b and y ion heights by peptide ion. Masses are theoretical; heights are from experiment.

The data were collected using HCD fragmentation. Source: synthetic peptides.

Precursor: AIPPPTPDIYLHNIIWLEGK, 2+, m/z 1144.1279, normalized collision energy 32
• 1909.022 → 12 y16
• 1710.921 → 14 y14
• 1498.842 → 7 y12
• 1385.758 → 5 y11
• 1109.610 → 13 y9
• 1052.067 → 96 y18(2+)
• 1003.541 → 100 y17(2+)
• 972.551 → 4 y8
• 955.015 → 15 y16(2+)
• 855.964 → 16 y14(2+)
• 807.438 → 6 y13(2+)
• 745.424 → 15 y6
• 632.340 → 38 y5
• 446.261 → 25 y4
• 333.177 → 19 y3
• 204.134 → 13 y2
• 185.128 → 4 b2
• 147.113 → 4 y1

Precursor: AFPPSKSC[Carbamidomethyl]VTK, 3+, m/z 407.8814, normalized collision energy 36
• 906.471 → 60 y8
• 809.419 → 96 y7
• 722.387 → 41 y6
• 594.292 → 56 y5
• 507.260 → 17 y4
• 502.266 → 22 y9(2+)
• 453.739 → 100 y8(2+)
• 405.213 → 16 y7(2+)
• 347.229 → 4 y3
• 316.166 → 14 b3
• 248.160 → 41 y2
• 219.113 → 15 b2
• 147.113 → 53 y1

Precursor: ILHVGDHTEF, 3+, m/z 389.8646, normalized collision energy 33
• 804.352 → 17 y7
• 705.284 → 12 y6
• 635.351 → 14 b6
• 533.235 → 3 y4
• 471.209 → 16 y8(2+)
• 463.303 → 4 b4
• 386.709 → 17 b7(2+)
• 364.234 → 33 b3
• 295.129 → 3 y2
• 227.175 → 5 b2
• 166.086 → 100 y1

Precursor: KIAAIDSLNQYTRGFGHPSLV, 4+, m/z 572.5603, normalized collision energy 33
• 1233.637 → 3 y11
• 895.945 → 8 y16(2+)
• 838.431 → 10 y15(2+)
• 812.488 → 13 b8
• 794.915 → 10 y14(2+)
• 756.404 → 3 y7
• 738.373 → 100 y13(2+)
• 699.404 → 78 b7
• 686.357 → 5 b19(3+)
• 617.322 → 39 y11(2+)
• 612.372 → 48 b6
• 609.336 → 8 y6
• 609.330 → 8 b11(2+)
• 559.290 → 5 y15(3+)
• 552.314 → 2 y5
• 535.791 → 16 y10(2+)
• 530.279 → 2 y14(3+)
• 527.798 → 3 b10(2+)
• 497.345 → 45 b5
• 492.585 → 2 y13(3+)
• 485.267 → 3 y9(2+)
• 463.769 → 2 b9(2+)
• 415.255 → 92 y4
• 384.261 → 64 b4
• 350.205 → 9 b7(2+)
• 318.202 → 5 y3
• 313.223 → 9 b3
• 306.689 → 5 b6(2+)
• 242.186 → 8 b2
• 231.170 → 27 y2
• 118.086 → 42 y1

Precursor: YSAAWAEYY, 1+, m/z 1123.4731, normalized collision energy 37
• 779.336 → 10 b7
• 650.293 → 32 b6
• 579.256 → 19 b5
• 393.177 → 43 b4
• 345.145 → 33 y2
• 322.140 → 100 b3
• 251.103 → 48 b2
• 182.081 → 34 y1

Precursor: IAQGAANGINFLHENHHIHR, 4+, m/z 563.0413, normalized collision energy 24
• 969.490 → 38 b18(2+)
• 968.986 → 34 y17(2+)
• 904.956 → 20 y15(2+)
• 869.438 → 32 y14(2+)
• 813.423 → 29 y6
• 812.416 → 56 y13(2+)
• 796.431 → 25 b9
• 783.905 → 15 y12(2+)
• 727.363 → 73 y11(2+)
• 692.349 → 17 b19(3+)
• 683.347 → 100 b8
• 670.342 → 28 y10(2+)
• 646.662 → 30 b18(3+)
• 646.326 → 63 y17(3+)
• 603.640 → 34 y15(3+)
• 596.808 → 14 y9(2+)
• 579.961 → 31 y14(3+)
• 541.947 → 29 y13(3+)
• 540.266 → 31 y8(2+)
• 512.283 → 82 b6
• 485.245 → 22 y11(3+)
• 313.187 → 28 b3
• 185.128 → 40 b2
• 175.119 → 23 y1

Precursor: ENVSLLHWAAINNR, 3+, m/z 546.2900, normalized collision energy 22
• 844.442 → 5 y7
• 793.420 → 1 b7
• 754.410 → 3 y13(2+)
• 697.389 → 30 y12(2+)
• 658.363 → 5 y6
• 656.361 → 1 b6
• 647.854 → 100 y11(2+)
• 604.338 → 34 y10(2+)
• 587.326 → 21 y5
• 561.291 → 1 b10(2+)
• 547.796 → 42 y9(2+)
• 543.277 → 1 b5
• 525.772 → 1 b9(2+)
• 516.289 → 10 y4
• 491.254 → 16 y8(2+)
• 430.193 → 1 b4
• 422.725 → 1 y7(2+)
• 403.205 → 10 y3
• 343.161 → 5 b3
• 329.685 → 1 y6(2+)
• 294.167 → 3 y5(2+)
• 289.162 → 1 y2
• 258.648 → 3 y4(2+)
• 244.093 → 10 b2
• 202.106 → 1 y3(2+)
• 175.119 → 1 y1

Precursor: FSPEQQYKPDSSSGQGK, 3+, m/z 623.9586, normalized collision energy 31
• 862.390 → 56 y9
• 862.382 → 56 b16(2+)
• 861.900 → 11 y16(2+)
• 818.384 → 100 y15(2+)
• 769.858 → 22 y14(2+)
• 705.336 → 18 y13(2+)
• 650.310 → 13 y7
• 641.307 → 10 y12(2+)
• 495.746 → 9 y10(2+)
• 431.699 → 12 y9(2+)
• 235.108 → 14 b2
• 204.134 → 7 y2
• 147.113 → 8 y1

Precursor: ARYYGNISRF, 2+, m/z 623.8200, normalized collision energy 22
• 1019.495 → 44 y8
• 925.453 → 14 b8
• 856.431 → 20 y7
• 838.421 → 17 b7
• 541.281 → 100 b9(2+)
• 391.209 → 10 b3
• 228.146 → 28 b2
• 166.086 → 8 y1

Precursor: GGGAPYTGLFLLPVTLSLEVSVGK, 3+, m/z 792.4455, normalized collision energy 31
• 1228.715 → 71 y12
• 1147.615 → 17 b12
• 1131.662 → 28 y11
• 1034.531 → 13 b11
• 1032.594 → 100 y10
• 931.546 → 28 y9
• 921.446 → 24 b10
• 818.462 → 64 y8
• 731.430 → 19 y7
• 618.346 → 18 y6
• 614.861 → 36 y12(2+)
• 489.303 → 20 y5
• 390.235 → 18 y4
• 204.134 → 30 y2
• 172.072 → 41 b3
• 147.113 → 61 y1

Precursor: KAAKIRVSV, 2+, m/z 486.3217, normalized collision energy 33
• 843.541 → 100 y8
• 772.504 → 88 y7
• 701.467 → 30 y6
• 668.457 → 1 b6
• 573.372 → 27 y5
• 460.288 → 10 y4
• 427.782 → 5 b8(2+)
• 422.274 → 11 y8(2+)
• 399.271 → 3 b4
• 386.756 → 9 y7(2+)
• 384.266 → 3 b7(2+)
• 351.237 → 3 y6(2+)
• 334.732 → 3 b6(2+)
• 271.176 → 5 b3
• 205.118 → 5 y2
• 200.139 → 12 b2
• 118.086 → 3 y1